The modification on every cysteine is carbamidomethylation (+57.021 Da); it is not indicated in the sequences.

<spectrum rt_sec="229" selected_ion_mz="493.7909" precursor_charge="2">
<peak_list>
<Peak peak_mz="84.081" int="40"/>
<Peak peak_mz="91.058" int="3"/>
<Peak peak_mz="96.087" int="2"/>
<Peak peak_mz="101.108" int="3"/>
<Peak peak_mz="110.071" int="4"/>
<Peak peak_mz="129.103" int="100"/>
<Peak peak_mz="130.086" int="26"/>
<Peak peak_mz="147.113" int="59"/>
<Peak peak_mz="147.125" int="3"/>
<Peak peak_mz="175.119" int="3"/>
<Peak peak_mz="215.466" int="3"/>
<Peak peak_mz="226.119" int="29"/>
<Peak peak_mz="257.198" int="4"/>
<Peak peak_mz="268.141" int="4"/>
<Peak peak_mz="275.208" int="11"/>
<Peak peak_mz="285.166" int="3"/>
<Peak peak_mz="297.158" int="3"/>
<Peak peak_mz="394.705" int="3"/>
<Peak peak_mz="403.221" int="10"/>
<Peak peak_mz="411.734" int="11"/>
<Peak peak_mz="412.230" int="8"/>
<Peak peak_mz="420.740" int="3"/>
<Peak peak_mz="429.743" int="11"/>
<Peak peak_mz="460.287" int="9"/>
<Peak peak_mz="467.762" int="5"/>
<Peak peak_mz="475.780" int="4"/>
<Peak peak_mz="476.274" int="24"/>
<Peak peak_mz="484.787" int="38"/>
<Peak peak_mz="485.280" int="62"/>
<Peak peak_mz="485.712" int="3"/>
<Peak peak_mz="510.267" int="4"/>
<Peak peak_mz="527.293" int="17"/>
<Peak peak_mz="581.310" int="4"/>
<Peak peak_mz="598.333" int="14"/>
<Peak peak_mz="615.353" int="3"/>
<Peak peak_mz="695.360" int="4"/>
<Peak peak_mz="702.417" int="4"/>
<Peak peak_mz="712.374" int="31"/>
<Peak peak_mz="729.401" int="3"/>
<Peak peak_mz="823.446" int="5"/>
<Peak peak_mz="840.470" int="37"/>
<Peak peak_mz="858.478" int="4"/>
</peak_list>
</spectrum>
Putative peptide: QRLEANKK (0.99)
Calculated mass: 985.5669 Da; Bonds covered: 5 of 7; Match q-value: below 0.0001; Source protein: Coatomer subunit delta (A0A7M7G9J5); Taxon: Nasonia vitripennis; Measured neutral mass: 985.567 Da
Peak assignments: 147.113 = y1, 275.208 = y2, 460.287 = y4, 702.417 = y6, 285.166 = b2, 527.293 = b4, 598.333 = b5, 712.374 = b6, 840.470 = b7, 420.740 = b7²⁺, 129.103 = y1-H2O, 130.086 = y1-NH3, 257.198 = y2-H2O, 268.141 = b2-NH3, 510.267 = b4-NH3, 581.310 = b5-NH3, 823.446 = b7-NH3, 411.734 = b7-H2O²⁺, 412.230 = b7-NH3²⁺, 484.787 = p-H2O²⁺, 485.280 = p-NH3²⁺, 84.081 = Imm-K-NH3, 101.108 = Imm-K

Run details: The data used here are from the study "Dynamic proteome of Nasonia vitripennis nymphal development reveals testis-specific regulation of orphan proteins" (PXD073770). Species: Nasonia vitripennis. Cleaved with trypsin. These spectra were measured on Q Exactive HF.